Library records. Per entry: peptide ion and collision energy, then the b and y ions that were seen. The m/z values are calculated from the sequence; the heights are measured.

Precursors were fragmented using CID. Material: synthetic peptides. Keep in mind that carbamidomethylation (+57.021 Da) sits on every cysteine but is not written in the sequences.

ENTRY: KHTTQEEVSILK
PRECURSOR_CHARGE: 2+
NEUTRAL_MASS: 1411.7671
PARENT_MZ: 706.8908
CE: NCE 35
# M/Z, Relative, Ion
642.843, 999, y11^2
633.838, 424, b11^2
1147.620, 180, y10
688.424, 152, y6
1046.573, 113, y9
559.381, 58, y5
1266.669, 57, b11
1153.585, 47, b10
577.296, 38, b10^2
520.754, 38, b9^2
473.266, 36, y8^2
460.313, 35, y4
260.197, 32, y2
266.161, 32, b2
945.525, 30, y8
1284.679, 29, y11
953.469, 28, b8
409.237, 27, y7^2
817.467, 26, y7
854.400, 23, b7
596.315, 23, b5
373.281, 22, y3
725.358, 14, b6
468.257, 13, b4
477.238, 12, b8^2
1040.501, 10, b9
367.209, 10, b3
574.314, 8, y10^2
427.704, 5, b7^2
363.182, 4, b6^2
//

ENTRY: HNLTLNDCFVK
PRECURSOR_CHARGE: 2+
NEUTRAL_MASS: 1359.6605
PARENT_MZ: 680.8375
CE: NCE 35
# M/Z, Relative, Ion
1109.566, 999, y9
996.482, 857, y8
1223.609, 674, y10
553.280, 503, y4
808.395, 391, b7
895.434, 360, y7
252.109, 342, b2
347.188, 317, b6^2
782.350, 313, y6
1214.562, 236, b10
1115.494, 179, b9
365.193, 128, b3
579.325, 96, b5
448.221, 93, y7^2
968.425, 92, b8
668.307, 70, y5
466.241, 65, b4
693.368, 55, b6
612.308, 53, y10^2
393.250, 34, y3
246.181, 31, y2
558.251, 23, b9^2
404.701, 17, b7^2
607.785, 11, b10^2
555.287, 9, y9^2
484.716, 8, b8^2
498.745, 7, y8^2
391.679, 2, y6^2
290.166, 2, b5^2
//

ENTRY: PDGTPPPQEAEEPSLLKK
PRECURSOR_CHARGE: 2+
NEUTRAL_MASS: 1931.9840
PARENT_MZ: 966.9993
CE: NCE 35
# M/Z, Relative, Ion
781.925, 999, y14^2
860.959, 162, y16^2
685.461, 145, y6
733.398, 110, y13^2
1562.842, 87, y14
1465.790, 59, y13
1248.538, 55, b12
1368.737, 41, y12
814.503, 37, y7
1014.583, 32, y9
1143.626, 23, y10
371.156, 18, b4
1545.707, 16, b15
1119.495, 16, b11
893.947, 15, b17^2
832.449, 15, y15^2
943.546, 15, y8
1658.791, 13, b16
468.209, 8, b5
388.292, 6, y3
1786.886, 6, b17
1271.684, 4, y11
990.453, 4, b10
1432.623, 4, b14
588.408, 4, y5
501.376, 3, y4
790.373, 3, b8
275.208, 2, y2
565.262, 2, b6
636.346, 1, y11^2
1663.890, 1, y15
662.314, 1, b7
572.316, 1, y10^2
1345.591, 1, b13
1720.912, 1, y16
507.795, 1, y9^2
//

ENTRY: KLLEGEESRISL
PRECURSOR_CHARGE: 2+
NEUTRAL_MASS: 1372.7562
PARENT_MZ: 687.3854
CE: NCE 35
# M/Z, Relative, Ion
890.458, 999, y8
1132.584, 893, y10
1019.500, 654, y9
578.322, 610, b10^2
521.780, 608, b9^2
575.351, 500, y5
621.838, 450, b11^2
1245.668, 440, y11
704.394, 313, y6
670.377, 269, b6
484.313, 200, b4
799.420, 197, b7
833.436, 178, y7
242.186, 97, b2
355.270, 94, b3
488.319, 86, y4
541.334, 65, b5
623.338, 50, y11^2
886.452, 41, b8
1042.553, 35, b9
1155.637, 32, b10
219.134, 31, y2
400.213, 27, b7^2
566.796, 19, y10^2
510.254, 8, y9^2
332.218, 5, y3
417.222, 3, y7^2
//

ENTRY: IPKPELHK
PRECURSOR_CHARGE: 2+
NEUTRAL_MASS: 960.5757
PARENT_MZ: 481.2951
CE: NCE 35
# M/Z, Relative, Ion
424.753, 999, y7^2
623.351, 556, y5
376.227, 336, y6^2
751.446, 182, y6
815.477, 165, b7
848.499, 100, y7
339.239, 93, b3
565.334, 70, b5
397.256, 61, y3
211.144, 60, b2
408.242, 49, b7^2
678.419, 38, b6
147.113, 19, y1
284.172, 11, y2
526.298, 10, y4
312.179, 10, y5^2
436.292, 2, b4
263.653, 1, y4^2
//

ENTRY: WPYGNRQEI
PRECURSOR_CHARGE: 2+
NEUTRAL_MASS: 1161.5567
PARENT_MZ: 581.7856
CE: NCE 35
# M/Z, Relative, Ion
516.238, 999, b8^2
488.746, 727, y8^2
504.224, 706, b4
716.369, 676, y6
447.203, 420, b3
976.485, 390, y8
879.432, 323, y7
902.427, 253, b7
440.220, 233, y7^2
545.304, 195, y4
284.139, 161, b2
774.368, 132, b6
387.688, 111, b6^2
659.347, 94, y5
330.177, 76, y5^2
389.203, 64, y3
1031.469, 53, b8
618.267, 40, b5
273.156, 37, y4^2
//

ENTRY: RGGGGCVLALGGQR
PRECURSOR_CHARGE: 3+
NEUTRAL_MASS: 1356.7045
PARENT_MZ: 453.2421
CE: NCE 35
# M/Z, Relative, Ion
471.253, 999, b10^2
417.220, 846, y4
499.764, 448, b11^2
414.711, 411, b9^2
360.199, 233, y3
530.305, 221, y5
601.309, 160, y13^2
601.342, 160, y6
379.192, 149, b8^2
828.414, 124, b9
644.293, 82, b7
357.716, 58, y7^2
322.650, 49, b7^2
265.656, 45, y5^2
301.174, 38, y6^2
757.377, 37, b8
592.304, 35, b13^2
528.274, 32, b12^2
714.426, 31, y7
303.178, 23, y2
545.225, 20, b6
175.119, 16, y1
385.194, 13, b5
407.251, 11, y8^2
487.266, 8, y9^2
572.798, 7, y12^2
273.116, 7, b6^2
544.287, 6, y11^2
515.777, 4, y10^2
209.114, 2, y4^2
813.494, 2, y8
214.130, 1, b2
136.079, 1, b3^2
328.173, 1, b4
271.151, 1, b3
941.499, 1, b10
152.092, 1, y2^2
193.101, 1, b5^2
//

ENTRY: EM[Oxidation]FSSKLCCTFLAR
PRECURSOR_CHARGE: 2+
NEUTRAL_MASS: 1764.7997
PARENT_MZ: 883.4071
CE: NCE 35
# M/Z, Relative, Ion
1040.502, 999, y8
927.418, 811, y7
745.368, 579, y12^2
760.833, 340, b12^2
1168.597, 324, y9
1255.629, 285, y10
767.387, 277, y6
839.397, 272, b7
818.886, 266, y13^2
671.834, 204, y11^2
1342.661, 174, y11
628.318, 130, y10^2
607.356, 127, y5
506.309, 124, y4
1489.729, 69, y12
1591.695, 64, b13
359.240, 63, y3
999.427, 60, b8
584.802, 55, y9^2
580.233, 54, b9^2
726.313, 54, b6
424.154, 53, b3
1260.506, 43, b10
511.186, 39, b4
598.218, 37, b5
277.085, 32, b2
1520.658, 30, b12
1159.458, 30, b9
796.351, 28, b13^2
1407.574, 16, b11
464.212, 15, y7^2
500.217, 14, b8^2
704.291, 12, b11^2
420.202, 7, b7^2
1636.764, 2, y13
//

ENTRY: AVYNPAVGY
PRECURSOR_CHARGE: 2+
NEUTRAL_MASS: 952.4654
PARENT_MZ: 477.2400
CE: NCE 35
# M/Z, Relative, Ion
715.377, 999, b7
506.261, 744, y5
239.103, 627, y2
448.219, 535, b4
772.399, 324, b8
182.081, 305, y1
616.309, 291, b6
338.171, 241, y3
620.304, 43, y6
783.367, 38, y7
334.176, 35, b3
545.272, 26, b5
171.113, 16, b2
409.208, 12, y4
//

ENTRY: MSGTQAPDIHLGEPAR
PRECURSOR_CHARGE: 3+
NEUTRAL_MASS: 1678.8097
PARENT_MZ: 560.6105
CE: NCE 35
# M/Z, Relative, Ion
731.376, 999, y14^2
446.754, 678, y8^2
774.892, 615, y15^2
588.312, 511, y11^2
552.793, 349, y10^2
652.341, 344, y12^2
702.865, 219, y13^2
788.324, 214, b8
529.273, 190, y5
576.245, 138, b6
576.279, 138, b11^2
505.208, 103, b5
642.357, 96, y6
377.149, 90, b4
519.737, 76, b10^2
219.080, 66, b2
390.212, 60, y7^2
343.209, 55, y3
779.416, 52, y7
504.267, 42, y9^2
472.251, 33, y4
276.101, 31, b3
669.311, 29, b13^2
753.356, 27, b15^2
1104.580, 19, y10
246.156, 18, y2
175.119, 10, y1
892.500, 4, y8
604.790, 4, b12^2
321.682, 4, y6^2
1007.527, 2, y9
1175.617, 2, y11
1038.467, 2, b10
//

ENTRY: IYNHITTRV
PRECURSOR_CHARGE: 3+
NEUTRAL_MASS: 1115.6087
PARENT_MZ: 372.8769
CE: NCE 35
# M/Z, Relative, Ion
502.270, 999, y8^2
420.738, 418, y7^2
476.283, 130, y4
363.716, 101, y6^2
295.187, 59, y5^2
277.155, 53, b2
528.257, 48, b4
321.174, 28, b5^2
589.367, 27, y5
500.272, 17, b8^2
264.632, 15, b4^2
726.426, 6, y6
274.187, 6, y2
118.086, 4, y1
391.198, 1, b3
375.235, 1, y3
238.645, 1, y4^2
641.341, 1, b5
188.121, 1, y3^2
422.222, 1, b7^2
840.469, 1, y7
843.436, 1, b7
//